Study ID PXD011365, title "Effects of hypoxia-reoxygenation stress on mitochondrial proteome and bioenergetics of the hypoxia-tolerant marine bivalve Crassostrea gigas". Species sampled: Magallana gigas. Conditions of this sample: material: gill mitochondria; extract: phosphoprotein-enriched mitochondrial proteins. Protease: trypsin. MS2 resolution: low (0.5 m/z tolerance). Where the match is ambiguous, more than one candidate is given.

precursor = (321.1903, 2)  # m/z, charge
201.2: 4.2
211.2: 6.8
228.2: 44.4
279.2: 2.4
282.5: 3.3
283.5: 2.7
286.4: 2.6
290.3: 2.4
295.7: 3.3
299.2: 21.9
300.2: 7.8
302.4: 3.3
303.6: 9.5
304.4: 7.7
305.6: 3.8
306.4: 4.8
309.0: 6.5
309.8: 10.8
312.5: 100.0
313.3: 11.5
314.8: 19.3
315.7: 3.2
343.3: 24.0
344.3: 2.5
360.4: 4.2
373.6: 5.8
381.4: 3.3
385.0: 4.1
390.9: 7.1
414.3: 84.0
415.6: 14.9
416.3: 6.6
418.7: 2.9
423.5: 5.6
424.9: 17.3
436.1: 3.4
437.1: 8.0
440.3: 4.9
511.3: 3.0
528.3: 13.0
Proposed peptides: {"LGGAPAR": "75%"}
What each peak is: 343.3 y3+, 414.3 y4+, 528.3 y6+, 228.2 b3+, 299.2 b4+, 312.5 prec-H2O++